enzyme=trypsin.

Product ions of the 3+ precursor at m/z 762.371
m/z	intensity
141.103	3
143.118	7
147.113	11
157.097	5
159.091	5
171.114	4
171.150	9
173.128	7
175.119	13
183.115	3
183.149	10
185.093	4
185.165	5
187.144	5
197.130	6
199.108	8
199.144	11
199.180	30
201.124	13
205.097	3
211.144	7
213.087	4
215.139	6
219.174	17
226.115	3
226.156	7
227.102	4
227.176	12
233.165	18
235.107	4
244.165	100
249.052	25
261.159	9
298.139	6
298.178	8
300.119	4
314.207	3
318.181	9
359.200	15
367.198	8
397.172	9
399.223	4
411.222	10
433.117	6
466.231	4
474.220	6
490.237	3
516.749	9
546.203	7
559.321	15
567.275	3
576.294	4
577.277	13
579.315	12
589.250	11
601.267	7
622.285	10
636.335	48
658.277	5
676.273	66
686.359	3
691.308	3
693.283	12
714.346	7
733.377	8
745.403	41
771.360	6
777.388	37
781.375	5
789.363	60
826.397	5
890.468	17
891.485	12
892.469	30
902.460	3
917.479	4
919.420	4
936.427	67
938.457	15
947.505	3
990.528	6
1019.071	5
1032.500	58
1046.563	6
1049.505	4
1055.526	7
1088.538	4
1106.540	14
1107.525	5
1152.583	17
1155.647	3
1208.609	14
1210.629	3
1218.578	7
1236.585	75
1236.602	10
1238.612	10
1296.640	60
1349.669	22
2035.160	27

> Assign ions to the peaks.
internal GL-CO (143.118), y1 (147.113), internal PS-CO (157.097), internal GL (171.114), internal LS-CO (173.128), internal LS-H2O (183.115), a2 (183.149), internal PS (185.093), internal PE-CO (199.108), internal LS (201.124), internal FG (205.097), b2 (211.144), internal DP (213.087), y2-H2O (226.156), internal PE (227.102), internal LF-CO (233.165), y2 (244.165), internal LF (261.159), internal PEA (298.139), internal PSD (300.119), internal FGL (318.181), internal PPSD (397.172), b4 (411.222), internal SDDD (433.117), internal PEAPA (466.231), y4 (474.220), y9-NH3²⁺ (516.749), b6 (579.315), y5 (589.250), b7 (636.335), y6-H2O (658.277), y6 (676.273), b8 (733.377), y7-H2O (771.360), y7 (789.363), b10 (917.479), y8-NH3 (919.420), y8 (936.427), b11 (1032.500), y9 (1049.505), y10-H2O (1088.538), y10 (1106.540), b13-H2O (1218.578), b13 (1236.585), b14 (1349.669)

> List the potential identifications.
IPEAPAGPPSDFGLFLSDDDPK (confidence 0.99)
Looks chimeric with: LLSGPYFWSLPSR, charge 2, m/z 761.91; its peaks: y1 (175.119), b2 (227.176), b3 (314.207), y5 (559.321), y6 (745.403), y7 (892.469), y8 (1055.526), y9 (1152.583), y11 (1296.640)